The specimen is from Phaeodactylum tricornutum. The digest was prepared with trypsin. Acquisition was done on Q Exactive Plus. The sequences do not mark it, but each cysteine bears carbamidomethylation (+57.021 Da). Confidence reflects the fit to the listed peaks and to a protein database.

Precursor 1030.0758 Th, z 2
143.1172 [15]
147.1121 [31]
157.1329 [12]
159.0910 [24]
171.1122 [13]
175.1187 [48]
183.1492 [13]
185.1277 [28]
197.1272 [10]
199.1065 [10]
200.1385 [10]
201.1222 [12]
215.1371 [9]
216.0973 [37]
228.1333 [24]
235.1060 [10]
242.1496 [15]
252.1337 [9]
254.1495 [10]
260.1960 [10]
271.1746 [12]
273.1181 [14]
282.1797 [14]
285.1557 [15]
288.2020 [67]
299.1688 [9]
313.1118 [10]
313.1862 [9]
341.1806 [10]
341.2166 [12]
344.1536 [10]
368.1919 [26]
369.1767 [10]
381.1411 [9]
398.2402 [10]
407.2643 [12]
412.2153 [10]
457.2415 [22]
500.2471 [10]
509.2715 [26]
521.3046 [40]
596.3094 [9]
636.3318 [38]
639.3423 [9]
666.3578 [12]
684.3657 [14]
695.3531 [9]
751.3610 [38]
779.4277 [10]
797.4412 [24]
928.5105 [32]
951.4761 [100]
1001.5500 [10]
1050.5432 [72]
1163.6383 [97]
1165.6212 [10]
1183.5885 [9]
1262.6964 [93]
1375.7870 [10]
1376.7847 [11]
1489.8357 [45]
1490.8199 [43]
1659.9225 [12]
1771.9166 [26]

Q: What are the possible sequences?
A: LASQGLNIVIVSLDDNFLK [0.99]

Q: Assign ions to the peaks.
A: 143.12 is internal GL-CO; 147.11 is y1; 157.13 is a2; 171.11 is internal GL; 185.13 is b2; 200.14 is internal LN-CO; 201.12 is internal SL; 216.10 is internal SQ; 228.13 is internal LN; 254.15 is b3-H2O; 260.20 is y2; 273.12 is internal SQG; 285.16 is internal GLN; 299.17 is internal QGL; 341.22 is internal LNI; 344.15 is internal ASQG; 398.24 is internal GLNI; 407.26 is y3; 457.24 is b5; 521.30 is y4; 636.33 is y5; 666.36 is b7-H2O; 684.37 is b7; 751.36 is y6; 797.44 is b8; 951.48 is y8; 1050.54 is y9; 1163.64 is y10; 1262.70 is y11; 1375.79 is y12; 1376.78 is y12+i; 1489.84 is y13; 1659.92 is y15

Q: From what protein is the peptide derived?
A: Uncharacterized protein (PTTT1_LOCUS26271, A0A8J9X5J0), residues 80 to 98.

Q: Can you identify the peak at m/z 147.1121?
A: Assignment for m/z 147.1121: y1, i.e. the last residue (K), charge 1+.